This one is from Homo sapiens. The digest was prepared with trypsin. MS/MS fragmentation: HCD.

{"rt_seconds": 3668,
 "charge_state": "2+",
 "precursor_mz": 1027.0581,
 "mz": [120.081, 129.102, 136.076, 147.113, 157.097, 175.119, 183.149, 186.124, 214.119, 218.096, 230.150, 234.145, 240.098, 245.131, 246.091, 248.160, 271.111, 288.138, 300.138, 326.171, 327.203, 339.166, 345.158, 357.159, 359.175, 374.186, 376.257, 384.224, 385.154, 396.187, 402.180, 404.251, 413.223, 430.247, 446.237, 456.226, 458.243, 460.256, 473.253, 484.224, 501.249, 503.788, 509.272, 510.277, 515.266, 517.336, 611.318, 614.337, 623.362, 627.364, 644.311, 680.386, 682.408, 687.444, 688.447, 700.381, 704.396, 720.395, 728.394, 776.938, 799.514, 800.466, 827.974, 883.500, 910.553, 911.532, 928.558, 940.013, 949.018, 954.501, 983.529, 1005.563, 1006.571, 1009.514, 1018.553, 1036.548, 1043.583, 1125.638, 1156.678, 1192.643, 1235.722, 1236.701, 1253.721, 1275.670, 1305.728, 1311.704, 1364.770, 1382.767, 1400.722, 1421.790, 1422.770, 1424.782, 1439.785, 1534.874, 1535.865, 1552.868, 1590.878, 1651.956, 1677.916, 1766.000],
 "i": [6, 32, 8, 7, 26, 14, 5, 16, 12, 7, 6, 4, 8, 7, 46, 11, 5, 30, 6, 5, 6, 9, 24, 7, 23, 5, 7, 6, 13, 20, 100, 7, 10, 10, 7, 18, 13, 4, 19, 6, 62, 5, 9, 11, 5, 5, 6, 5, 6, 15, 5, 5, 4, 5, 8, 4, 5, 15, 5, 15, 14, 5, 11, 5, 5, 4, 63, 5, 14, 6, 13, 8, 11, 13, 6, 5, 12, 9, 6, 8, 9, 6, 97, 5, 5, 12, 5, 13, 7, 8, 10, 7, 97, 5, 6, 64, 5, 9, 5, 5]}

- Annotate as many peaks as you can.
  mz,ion
147.113,y1 +K
248.160,y2 +T
376.257,y3 +K
799.514,y7
928.558,y8 +E
1043.583,y9 +D
1156.678,y10 +I
1253.721,y11 +P
627.364,y11^2
1382.767,y12 +E
1439.785,y13 +G
720.395,y13^2
1552.868,y14 +I
776.938,y14^2
883.500,y16^2 +NV
949.018,y17^2 +M
157.097,b1 +[+43.0058]-I
288.138,b2 +M
402.180,b3 +N
501.249,b4 +V
614.337,b5 +I
230.150,y2-18
910.553,y8-18
911.532,y8-17
1235.722,y11-18
1236.701,y11-17
1422.770,y13-17
1534.874,y14-18
940.013,y17-18^2
385.154,b3-17
484.224,b4-17
129.102,a1
374.186,a3
473.253,a4
1018.553,precursor-17^2
186.124,internal NV-28
214.119,internal NV
218.096,internal MN-28
246.091,internal MN
326.171,internal PID
327.203,internal NVI
345.158,internal MNV
384.224,internal NVIG
458.243,internal MNVI
611.318,internal PIDER
1535.865,y14-18+i

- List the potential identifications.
  [+43.0058]-IMNVIGEPIDERGPIKTK 99%